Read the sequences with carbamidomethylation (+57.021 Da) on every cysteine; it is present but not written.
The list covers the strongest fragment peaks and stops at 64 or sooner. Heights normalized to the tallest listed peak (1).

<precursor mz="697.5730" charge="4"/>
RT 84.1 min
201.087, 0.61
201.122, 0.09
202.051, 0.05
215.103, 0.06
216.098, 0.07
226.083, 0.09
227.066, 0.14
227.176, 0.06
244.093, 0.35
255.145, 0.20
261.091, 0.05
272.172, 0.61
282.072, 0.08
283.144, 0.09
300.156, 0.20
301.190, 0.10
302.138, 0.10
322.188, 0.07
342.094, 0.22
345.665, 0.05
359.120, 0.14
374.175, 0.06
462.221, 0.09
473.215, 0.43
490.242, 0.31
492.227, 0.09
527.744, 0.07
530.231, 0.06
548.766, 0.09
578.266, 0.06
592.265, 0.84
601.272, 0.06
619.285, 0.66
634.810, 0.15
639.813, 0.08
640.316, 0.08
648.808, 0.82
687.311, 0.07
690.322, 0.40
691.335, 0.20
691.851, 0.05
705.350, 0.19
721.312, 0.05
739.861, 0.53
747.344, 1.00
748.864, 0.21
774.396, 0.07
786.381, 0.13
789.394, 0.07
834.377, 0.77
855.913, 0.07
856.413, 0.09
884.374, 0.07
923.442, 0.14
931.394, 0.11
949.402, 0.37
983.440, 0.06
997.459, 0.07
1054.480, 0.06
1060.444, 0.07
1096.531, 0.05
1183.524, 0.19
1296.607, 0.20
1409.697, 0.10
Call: AEVYSHVHMELISVDQDSGAEW[Dioxidation]PR
P(correct): 90%
Bond coverage: 18 of 23
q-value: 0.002
Fragment assignments:
201.087 → b2
201.122 → IS internal
215.103 → VD internal
216.098 → SGA internal
227.176 → LI internal
244.093 → DQ internal
255.145 → y2-NH3
261.091 → ME internal
272.172 → y2
300.156 → b3
302.138 → SVD internal
345.665 → y5++
359.120 → DQD internal
374.175 → y6++
462.221 → b8++
473.215 → y3-NH3
490.242 → y3
527.744 → b9++
530.231 → y9-H2O++
592.265 → b10++
601.272 → y4-H2O
619.285 → y4
648.808 → b11++
687.311 → b6
690.322 → y5
705.350 → b12++
739.861 → b13-H2O++
747.344 → y6
748.864 → b13++
786.381 → b7
789.394 → b14-H2O++
834.377 → y7
855.913 → b15++
856.413 → b15++ isotope
923.442 → b8
931.394 → y8-H2O
949.402 → y8
1054.480 → b9
1060.444 → y9-NH3
1183.524 → b10
1296.607 → b11
1409.697 → b12

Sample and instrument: The sample comes from Bombyx mori. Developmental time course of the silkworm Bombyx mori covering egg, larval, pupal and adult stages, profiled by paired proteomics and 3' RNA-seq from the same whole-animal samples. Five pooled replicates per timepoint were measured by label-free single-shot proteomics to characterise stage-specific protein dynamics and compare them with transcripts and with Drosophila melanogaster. Experimental condition: material: whole animal; time: egg, freshly laid (white); stage: egg. Proteolysis was carried out with trypsin. The instrument in this experiment was Orbitrap Exploris 480; ions were fragmented by HCD.